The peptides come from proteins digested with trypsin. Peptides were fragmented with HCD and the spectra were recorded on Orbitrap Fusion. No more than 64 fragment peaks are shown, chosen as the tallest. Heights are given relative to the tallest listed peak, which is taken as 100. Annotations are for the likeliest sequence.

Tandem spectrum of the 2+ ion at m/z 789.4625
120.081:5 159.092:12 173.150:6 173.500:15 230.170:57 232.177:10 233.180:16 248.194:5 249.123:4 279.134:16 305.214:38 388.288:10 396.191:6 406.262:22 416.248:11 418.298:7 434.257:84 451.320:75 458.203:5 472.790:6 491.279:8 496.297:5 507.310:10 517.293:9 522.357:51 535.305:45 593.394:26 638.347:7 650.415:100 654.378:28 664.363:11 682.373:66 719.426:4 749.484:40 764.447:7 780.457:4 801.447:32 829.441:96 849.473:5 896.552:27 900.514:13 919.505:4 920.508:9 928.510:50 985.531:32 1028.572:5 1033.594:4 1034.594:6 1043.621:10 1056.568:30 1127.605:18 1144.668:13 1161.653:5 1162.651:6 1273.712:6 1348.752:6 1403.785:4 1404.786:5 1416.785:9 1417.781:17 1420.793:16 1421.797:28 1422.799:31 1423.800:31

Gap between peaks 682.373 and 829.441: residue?
The spacing comes out at 147.068. That corresponds to phenylalanine (F), residue mass 147.068.

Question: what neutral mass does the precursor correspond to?
Subtract 1.00728 from the m/z and multiply the result by 2: 1576.910 Da.

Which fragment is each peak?
451.320 -> y(1); 522.357 -> y(2); 593.394 -> y(3); 650.415 -> y(4); 749.484 -> y(5); 896.552 -> y(6); 1043.621 -> y(7); 1144.668 -> y(8); 434.257 -> b(1); 535.305 -> b(2); 682.373 -> b(3); 829.441 -> b(4); 928.510 -> b(5); 985.531 -> b(6); 1056.568 -> b(7); 1127.605 -> b(8); 517.293 -> b(2)-H2O; 664.363 -> b(3)-H2O; 406.262 -> a(1); 507.310 -> a(2); 654.378 -> a(3); 801.447 -> a(4); 900.514 -> a(5); 1028.572 -> a(7); 780.457 -> precursor-H2O²⁺; 249.123 -> int TF; 396.191 -> int TFF; 120.081 -> immonium F; 305.214 -> cleaved tag

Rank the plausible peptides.
[TMTpro]-ETFFVGAAK[TMTpro] [0.99]